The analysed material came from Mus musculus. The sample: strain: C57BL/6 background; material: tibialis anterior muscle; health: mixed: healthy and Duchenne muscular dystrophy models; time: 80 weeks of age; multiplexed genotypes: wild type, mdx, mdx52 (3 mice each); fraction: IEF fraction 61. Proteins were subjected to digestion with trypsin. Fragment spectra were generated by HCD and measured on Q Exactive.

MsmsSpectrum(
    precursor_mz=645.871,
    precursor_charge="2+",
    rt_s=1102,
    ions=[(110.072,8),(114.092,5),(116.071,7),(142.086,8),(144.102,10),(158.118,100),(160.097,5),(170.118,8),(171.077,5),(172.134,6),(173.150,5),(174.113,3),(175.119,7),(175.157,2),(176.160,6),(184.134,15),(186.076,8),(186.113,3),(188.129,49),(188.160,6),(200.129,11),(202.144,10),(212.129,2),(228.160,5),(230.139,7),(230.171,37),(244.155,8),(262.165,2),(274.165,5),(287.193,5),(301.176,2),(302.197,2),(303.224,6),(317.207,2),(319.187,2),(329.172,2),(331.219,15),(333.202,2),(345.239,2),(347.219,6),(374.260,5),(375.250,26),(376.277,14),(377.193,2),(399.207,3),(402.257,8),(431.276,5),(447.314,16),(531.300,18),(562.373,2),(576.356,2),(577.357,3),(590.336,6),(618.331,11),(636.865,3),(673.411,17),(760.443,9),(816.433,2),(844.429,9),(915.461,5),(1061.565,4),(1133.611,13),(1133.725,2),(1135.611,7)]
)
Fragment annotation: 376.277 is y1 +K[+229.1629], 447.314 is y2 +A, 576.356 is y3 +E, 673.411 is y4 +P, 760.443 is y5 +S, 331.219 is b1 +[+229.1629]-T, 402.257 is b2 +A, 531.300 is b3 +E, 618.331 is b4 +S, 844.429 is b6 +PE, 915.461 is b7 +A, 303.224 is a1, 374.260 is a2, 590.336 is a4, 816.433 is a6, 636.865 is precursor-H2O²⁺, 230.171 is cleaved tag
Rank 1: [+229.1629]-TAESPEAK[+229.1629] [99%]
Calculated mass: 1289.7233 Da; Protein: Titin (Ttn, A2ASS6); Location: 34620-34627; Stretches of unproven order: none